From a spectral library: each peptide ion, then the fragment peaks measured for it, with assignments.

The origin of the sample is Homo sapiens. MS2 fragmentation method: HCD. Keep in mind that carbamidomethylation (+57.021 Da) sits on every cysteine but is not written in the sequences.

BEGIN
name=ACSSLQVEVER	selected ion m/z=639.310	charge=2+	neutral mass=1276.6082
- 101.071 | 18 [immonium Q]
- 102.055 | 21 [immonium E]
- 110.071 | 22
- 115.086 | 6
- 120.080 | 13
- 129.065 | 5
- 129.102 | 27
- 130.049 | 7
- 130.086 | 11
- 133.042 | 13 [immonium C(cam)]
- 136.075 | 72
- 142.049 | 6
- 147.112 | 6
- 148.060 | 17
- 157.096 | 7
- 157.133 | 6
- 159.090 | 5
- 169.133 | 5
- 173.091 | 11
- 173.128 | 7
- 175.118 | 47 [y1]
- 179.047 | 14
- 185.127 | 7
- 187.107 | 13
- 199.071 | 7
- 201.123 | 26
- 204.079 | 18 [a2]
- 215.047 | 28
- 215.138 | 15
- 227.101 | 14
- 228.096 | 14
- 229.116 | 7
- 231.096 | 6
- 232.074 | 39 [b2]
- 242.149 | 20
- 245.075 | 11
- 263.086 | 12
- 270.143 | 14
- 272.169 | 6
- 289.159 | 7
- 304.158 | 13 [y2]
- 318.694 | 5
- 329.190 | 19
- 364.184 | 20
- 388.126 | 7 [b4-H2O]
- 403.229 | 14 [y3]
- 404.186 | 5
- 522.210 | 6
- 532.269 | 37 [y4]
- 607.277 | 14
- 631.345 | 29
- 687.316 | 6
- 718.331 | 6
- 734.322 | 15
- 735.341 | 20
- 759.396 | 55 [y6]
- 787.338 | 6
- 847.410 | 26
- 850.377 | 11
- 872.483 | 24 [y7]
- 959.518 | 34 [y8]
- 960.505 | 5
- 1046.542 | 100 [y9]
- 1060.517 | 7
END
P(correct): 0.99